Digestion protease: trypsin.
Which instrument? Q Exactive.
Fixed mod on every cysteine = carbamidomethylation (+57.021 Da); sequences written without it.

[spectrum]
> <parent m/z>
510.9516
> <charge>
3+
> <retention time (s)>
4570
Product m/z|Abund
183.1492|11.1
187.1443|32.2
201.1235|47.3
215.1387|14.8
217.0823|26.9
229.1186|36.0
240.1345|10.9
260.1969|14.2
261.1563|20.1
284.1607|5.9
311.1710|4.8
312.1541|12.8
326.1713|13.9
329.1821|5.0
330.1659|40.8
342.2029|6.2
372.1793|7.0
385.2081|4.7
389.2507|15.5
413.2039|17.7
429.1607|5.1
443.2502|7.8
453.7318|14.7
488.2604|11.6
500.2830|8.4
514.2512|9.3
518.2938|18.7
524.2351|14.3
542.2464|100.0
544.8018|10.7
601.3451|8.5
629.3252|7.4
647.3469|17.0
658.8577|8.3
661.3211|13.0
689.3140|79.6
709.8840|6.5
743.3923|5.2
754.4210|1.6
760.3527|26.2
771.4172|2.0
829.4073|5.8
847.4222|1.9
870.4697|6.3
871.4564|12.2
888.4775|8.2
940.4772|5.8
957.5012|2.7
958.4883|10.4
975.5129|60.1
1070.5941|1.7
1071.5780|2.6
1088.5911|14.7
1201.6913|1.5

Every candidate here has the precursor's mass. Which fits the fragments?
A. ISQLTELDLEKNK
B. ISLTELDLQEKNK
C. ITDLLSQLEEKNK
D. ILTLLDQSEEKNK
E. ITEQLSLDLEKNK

(C)

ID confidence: 99%
Ions assigned:
* 261.1563 = y2
* 389.2507 = y3
* 518.2938 = y4
* 888.4775 = y7
* 975.5129 = y8
* 488.2604 = y8²⁺
* 1088.5911 = y9
* 544.8018 = y9²⁺
* 1201.6913 = y10
* 601.3451 = y10²⁺
* 658.8577 = y11²⁺
* 215.1387 = b2
* 330.1659 = b3
* 443.2502 = b4
* 771.4172 = b7
* 500.2830 = y4-H2O
* 629.3252 = y5-H2O
* 743.3923 = y6-NH3
* 870.4697 = y7-H2O
* 871.4564 = y7-NH3
* 957.5012 = y8-H2O
* 958.4883 = y8-NH3
* 1070.5941 = y9-H2O
* 1071.5780 = y9-NH3
* 312.1541 = b3-H2O
* 187.1443 = a2
* 201.1235 = internal LS
* 217.0823 = internal TD
* 229.1186 = internal DL
* 311.1710 = internal LSQ-H2O
* 329.1821 = internal LSQ
* 342.2029 = internal DLL
* 372.1793 = internal LEE